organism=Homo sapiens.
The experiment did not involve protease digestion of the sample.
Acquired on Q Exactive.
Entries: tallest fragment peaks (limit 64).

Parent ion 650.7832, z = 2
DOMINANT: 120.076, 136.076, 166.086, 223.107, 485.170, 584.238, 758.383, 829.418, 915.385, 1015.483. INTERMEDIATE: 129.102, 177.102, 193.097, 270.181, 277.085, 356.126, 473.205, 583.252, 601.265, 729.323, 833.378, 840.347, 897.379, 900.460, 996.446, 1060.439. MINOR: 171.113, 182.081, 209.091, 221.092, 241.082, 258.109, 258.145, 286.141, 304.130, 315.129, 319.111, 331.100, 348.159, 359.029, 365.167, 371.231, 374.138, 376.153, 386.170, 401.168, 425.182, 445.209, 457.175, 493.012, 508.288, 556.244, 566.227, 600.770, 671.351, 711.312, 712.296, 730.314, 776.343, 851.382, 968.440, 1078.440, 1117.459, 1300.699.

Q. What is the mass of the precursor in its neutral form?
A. Computed: 1299.552 Da. Method: (m/z − 1.00728) × 2.

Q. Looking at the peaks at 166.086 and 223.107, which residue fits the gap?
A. The two peaks differ by 57.021; this matches glycine (G), residue mass 57.021.

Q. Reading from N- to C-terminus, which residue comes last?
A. Phenylalanine (F).

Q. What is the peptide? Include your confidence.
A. QPM(ox)EVQEGYGF
P(correct): 0.99
Could also be: none

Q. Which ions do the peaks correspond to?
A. imm(Y) 136.076, y(2) 223.107, y(1) 166.086, b(8) 915.385, b(4)-NH3 485.170, b(5)-NH3 584.238, b(5) 601.265, b(8)-H2O 897.379, b(6) 729.323, internal M(ox)E 277.085, b(5)-H2O 583.252, internal PM(ox)EV 473.205, b(3)-NH3 356.126, internal GY-CO 193.097, b(9)-H2O 1060.439, b(7)-H2O 840.347, internal GY 221.092, b(6)-H2O 711.312, internal QEG 315.129, internal PM(ox)E 374.138, internal M(ox)EV 376.153, y(3) 386.170, b(6)-NH3 712.296, internal QE 258.109, b(10)-H2O 1117.459, y(4)-H2O 425.182, b(9) 1078.440, b(2)-NH3 209.091, b(8)-CH4SO 851.382